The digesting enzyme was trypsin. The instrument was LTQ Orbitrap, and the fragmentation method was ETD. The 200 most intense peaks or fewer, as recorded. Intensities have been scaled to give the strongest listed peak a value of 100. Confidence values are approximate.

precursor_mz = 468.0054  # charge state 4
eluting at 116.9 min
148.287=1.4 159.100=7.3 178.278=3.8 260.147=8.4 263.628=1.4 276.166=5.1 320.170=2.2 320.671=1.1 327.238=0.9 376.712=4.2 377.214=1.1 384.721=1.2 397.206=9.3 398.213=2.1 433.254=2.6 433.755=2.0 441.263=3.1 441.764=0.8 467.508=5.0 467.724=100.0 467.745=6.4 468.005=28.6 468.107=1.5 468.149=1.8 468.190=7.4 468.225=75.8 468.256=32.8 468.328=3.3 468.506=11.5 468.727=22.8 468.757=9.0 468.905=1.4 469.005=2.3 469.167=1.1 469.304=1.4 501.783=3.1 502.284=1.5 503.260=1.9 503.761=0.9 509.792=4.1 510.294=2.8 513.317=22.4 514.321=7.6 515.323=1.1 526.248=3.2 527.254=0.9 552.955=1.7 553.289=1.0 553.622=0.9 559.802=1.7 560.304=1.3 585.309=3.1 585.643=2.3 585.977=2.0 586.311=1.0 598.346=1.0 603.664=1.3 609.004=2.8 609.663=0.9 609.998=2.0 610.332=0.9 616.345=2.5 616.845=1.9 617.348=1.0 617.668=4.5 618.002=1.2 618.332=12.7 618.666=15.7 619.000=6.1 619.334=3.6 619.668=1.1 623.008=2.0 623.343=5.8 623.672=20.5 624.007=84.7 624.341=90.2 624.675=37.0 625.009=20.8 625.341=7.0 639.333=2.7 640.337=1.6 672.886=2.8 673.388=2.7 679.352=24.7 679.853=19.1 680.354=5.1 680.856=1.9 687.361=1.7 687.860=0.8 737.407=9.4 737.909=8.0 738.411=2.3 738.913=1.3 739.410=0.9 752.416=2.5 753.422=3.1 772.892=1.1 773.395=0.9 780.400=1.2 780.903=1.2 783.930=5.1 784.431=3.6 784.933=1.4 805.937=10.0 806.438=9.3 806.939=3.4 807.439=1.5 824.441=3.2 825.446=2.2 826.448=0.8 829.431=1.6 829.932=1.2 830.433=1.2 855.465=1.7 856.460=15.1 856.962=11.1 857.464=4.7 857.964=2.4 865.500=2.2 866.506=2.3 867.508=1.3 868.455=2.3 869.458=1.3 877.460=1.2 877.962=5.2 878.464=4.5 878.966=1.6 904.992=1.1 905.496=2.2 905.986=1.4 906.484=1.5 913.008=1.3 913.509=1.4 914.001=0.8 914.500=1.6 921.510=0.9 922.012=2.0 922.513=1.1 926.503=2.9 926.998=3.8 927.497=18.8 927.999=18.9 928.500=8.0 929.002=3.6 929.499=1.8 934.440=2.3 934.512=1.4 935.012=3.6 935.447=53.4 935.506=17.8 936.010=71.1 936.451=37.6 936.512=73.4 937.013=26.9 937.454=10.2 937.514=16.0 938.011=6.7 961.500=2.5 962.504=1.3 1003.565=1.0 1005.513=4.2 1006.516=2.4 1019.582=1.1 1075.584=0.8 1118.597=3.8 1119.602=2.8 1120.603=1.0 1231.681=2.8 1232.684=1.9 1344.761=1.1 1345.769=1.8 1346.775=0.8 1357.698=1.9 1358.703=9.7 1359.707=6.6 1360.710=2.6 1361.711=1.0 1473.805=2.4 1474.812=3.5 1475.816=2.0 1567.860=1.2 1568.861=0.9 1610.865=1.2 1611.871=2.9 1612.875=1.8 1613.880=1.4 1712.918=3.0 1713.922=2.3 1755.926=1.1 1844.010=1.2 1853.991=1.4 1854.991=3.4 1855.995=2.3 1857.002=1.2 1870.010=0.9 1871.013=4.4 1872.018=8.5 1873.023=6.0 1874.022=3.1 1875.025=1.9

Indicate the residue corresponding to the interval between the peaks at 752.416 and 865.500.
The residue mass of leucine or isoleucine (L/I) is 113.084, which matches the gap of 113.084.

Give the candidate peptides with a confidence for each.
VLPWEPEHLLLEHTR (prob. 99%)

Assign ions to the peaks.
468.005 precursor^4 | 679.352 z11^2 | 513.317 c4 | 623.672 precursor^3 | 679.853 z11^2 M+1 | 856.460 c14^2 | 856.962 c14^2 M+1 | 805.937 c13^2 | 1358.703 z11+H | 737.407 c12^2 | 806.438 c13^2 M+1 | 397.206 z3 | 260.147 z2 | 737.909 c12^2 M+1 | 514.321 c4 M+1 | 159.100 z1 | 1359.707 z11+H M+1 | 680.354 z11^2 M+2 | 276.166 y2 | 857.464 c14^2 M+2 | 1005.513 c8 | 376.712 z6^2 | 1118.597 c9 | 1474.812 c12 M+1 | 806.939 c13^2 M+2 | 526.248 z4 | 501.783 z8^2 | 753.422 z6+H | 585.309 z14^3 | 1119.602 c9 M+1 | 672.886 c11^2 | 1231.681 c10 | 673.388 c11^2 M+1 | 639.333 z5 | 433.254 z7^2 | 1360.710 z11+H M+2 | 752.416 z6 | 857.964 c14^2 M+3 | 1006.516 c8 M+1 | 1473.805 c12 | 585.643 z14^3 M+1 | 868.455 c7 | 866.506 z7+H | 738.411 c12^2 M+2 | 865.500 z7 | 320.170 z5^2 | 398.213 z3+H | 585.977 z14^3 M+2 | 1475.816 c12 M+2 | 433.755 z7^2 M+1 | 1232.684 c10 M+1 | 680.856 z11^2 M+3 | 503.260 c8^2 | 1357.698 z11 | 559.802 c9^2 | 640.337 z5+H | 502.284 z8^2 M+1 | 807.439 c13^2 M+3 | 263.628 z4^2 | 560.304 c9^2 M+1 | 867.508 z7+H M+1 | 869.458 c7 M+1 | 738.913 c12^2 M+3 | 1610.865 c13 | 877.460 z14^2 | 320.671 z5^2 M+1 | 515.323 c4 M+2 | 377.214 z6^2 M+1 | 1344.761 c11 | 1361.711 z11+H M+3 | 586.311 z14^3 M+3 | 1003.565 z8+H | 1120.603 c9 M+2 | 527.254 z4+H | 503.761 c8^2 M+1 | 327.238 c3

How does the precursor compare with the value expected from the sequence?
With a calculated m/z of 468.0059, the error comes to -1.1 ppm.

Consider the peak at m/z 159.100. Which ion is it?
That's z1 at m/z 159.100, in other words the last residue (R), charge 1+.

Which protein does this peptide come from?
Mitoguardin 1 (Miga1, Q4QQM5), residues 72 to 86.

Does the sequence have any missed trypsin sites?
Missed sites: 0.